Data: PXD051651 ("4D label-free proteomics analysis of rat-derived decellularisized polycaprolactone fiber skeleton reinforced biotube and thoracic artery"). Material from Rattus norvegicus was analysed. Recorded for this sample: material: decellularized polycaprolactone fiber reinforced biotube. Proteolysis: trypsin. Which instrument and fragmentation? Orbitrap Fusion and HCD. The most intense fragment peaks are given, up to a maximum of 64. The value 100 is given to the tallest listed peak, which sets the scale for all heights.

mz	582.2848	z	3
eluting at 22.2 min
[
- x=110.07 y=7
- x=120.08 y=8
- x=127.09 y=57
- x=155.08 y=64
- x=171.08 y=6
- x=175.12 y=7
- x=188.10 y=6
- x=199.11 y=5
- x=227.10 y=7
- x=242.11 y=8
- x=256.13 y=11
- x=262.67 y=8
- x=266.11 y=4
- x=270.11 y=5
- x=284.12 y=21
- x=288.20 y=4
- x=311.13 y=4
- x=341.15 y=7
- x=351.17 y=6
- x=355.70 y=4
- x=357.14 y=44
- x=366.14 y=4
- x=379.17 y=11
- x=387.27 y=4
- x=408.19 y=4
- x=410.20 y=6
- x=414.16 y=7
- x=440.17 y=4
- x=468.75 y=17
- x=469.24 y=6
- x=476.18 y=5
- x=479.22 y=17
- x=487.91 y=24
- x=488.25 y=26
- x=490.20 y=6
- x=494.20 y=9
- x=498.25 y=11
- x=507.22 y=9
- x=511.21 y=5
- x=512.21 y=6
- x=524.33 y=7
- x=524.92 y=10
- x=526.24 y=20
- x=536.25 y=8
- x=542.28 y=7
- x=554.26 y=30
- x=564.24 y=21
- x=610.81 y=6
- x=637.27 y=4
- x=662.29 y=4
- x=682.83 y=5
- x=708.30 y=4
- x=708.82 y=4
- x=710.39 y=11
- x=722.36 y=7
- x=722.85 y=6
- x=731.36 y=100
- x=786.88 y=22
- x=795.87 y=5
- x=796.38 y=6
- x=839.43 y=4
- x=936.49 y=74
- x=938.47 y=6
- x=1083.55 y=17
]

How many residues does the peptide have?
It contains 16 residues.

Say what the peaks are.
731.36: y13 2+; 936.49: y8; 155.08: b2; 127.09: a2; 488.25: y13 3+ 13C; 487.91: y13 3+; 786.88: y14-H2O 2+; 284.12: b3; 526.24: internal PGSHF; 468.75: y8 2+; 1083.55: y9; 256.13: a3; 710.39: y6; 379.17: internal PGSH; 507.22: b6-H2O; 242.11: internal PGS; 262.67: y4 2+; 120.08: Imm-F; 110.07: Imm-H; 227.10: internal PE; 722.36: y13-H2O 2+; 542.28: y9 2+; 175.12: y1; 524.33: y4; 610.81: y10 2+; 796.38: y14 2+ 13C; 722.85: y13-NH3 2+; 682.83: y12 2+; 199.11: internal PE-CO; 795.87: y14 2+; 387.27: y3; 288.20: y2; 266.11: b3-H2O; 355.70: y6 2+; 839.43: y7; 662.29: b7

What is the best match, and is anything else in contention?
#1 GPEPGSHFPEGEHVIR	very high, 99%